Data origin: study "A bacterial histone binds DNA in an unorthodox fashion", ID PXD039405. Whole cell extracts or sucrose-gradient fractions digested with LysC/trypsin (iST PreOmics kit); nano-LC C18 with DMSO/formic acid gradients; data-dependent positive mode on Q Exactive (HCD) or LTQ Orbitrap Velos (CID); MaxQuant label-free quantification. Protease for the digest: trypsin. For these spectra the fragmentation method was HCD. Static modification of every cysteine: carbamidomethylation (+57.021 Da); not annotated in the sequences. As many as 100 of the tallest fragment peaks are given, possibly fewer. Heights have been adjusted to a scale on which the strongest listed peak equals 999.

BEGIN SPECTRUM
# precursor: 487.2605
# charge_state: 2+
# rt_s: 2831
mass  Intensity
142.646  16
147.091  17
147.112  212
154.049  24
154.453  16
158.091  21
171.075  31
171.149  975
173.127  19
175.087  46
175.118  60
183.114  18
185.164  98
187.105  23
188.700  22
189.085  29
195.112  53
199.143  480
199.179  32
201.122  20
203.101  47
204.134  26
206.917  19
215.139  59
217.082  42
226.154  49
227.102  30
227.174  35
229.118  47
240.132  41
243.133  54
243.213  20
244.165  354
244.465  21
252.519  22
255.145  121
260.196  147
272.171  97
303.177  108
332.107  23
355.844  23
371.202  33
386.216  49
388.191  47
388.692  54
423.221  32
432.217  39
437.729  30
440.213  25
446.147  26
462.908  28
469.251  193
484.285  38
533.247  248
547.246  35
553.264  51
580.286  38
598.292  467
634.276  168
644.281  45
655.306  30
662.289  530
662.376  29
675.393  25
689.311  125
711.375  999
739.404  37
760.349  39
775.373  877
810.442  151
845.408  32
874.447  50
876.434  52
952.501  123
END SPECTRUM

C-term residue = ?
Arginine, i.e. R.

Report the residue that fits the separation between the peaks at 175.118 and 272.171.
Gap 97.053: proline (P), residue mass 97.053.

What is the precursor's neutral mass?
972.506 Da = 2 × (m/z − 1.00728).

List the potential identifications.
VVIEM(+15.99)NPR (prob. 99%)

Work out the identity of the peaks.
y1-NH3+ (158.091), a2+ (171.149), y1+ (175.118), b2+ (199.143), internal IE-CO (215.139), internal IE (243.133), y2-NH3+ (255.145), y2+ (272.171), y3+ (386.216), y6++ (388.191), y7++ (437.729), y4-CH4SO+ (469.251), y4+ (533.247), y5-CH4SO+ (598.292), y5-H2O+ (644.281), y5+ (662.289), y6-CH4SO+ (711.375), y6+ (775.373), y7-CH4SO+ (810.442), y7+ (874.447)

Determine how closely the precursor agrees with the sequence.
The calculated m/z equals 487.2604; accordingly, the error equals +0.2 ppm.

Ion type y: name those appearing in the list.
y1, y2, y3, y4, y5, y6 and y7.

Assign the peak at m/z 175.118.
At m/z 175.118: y1+, corresponding to the last residue (R), charge 1+.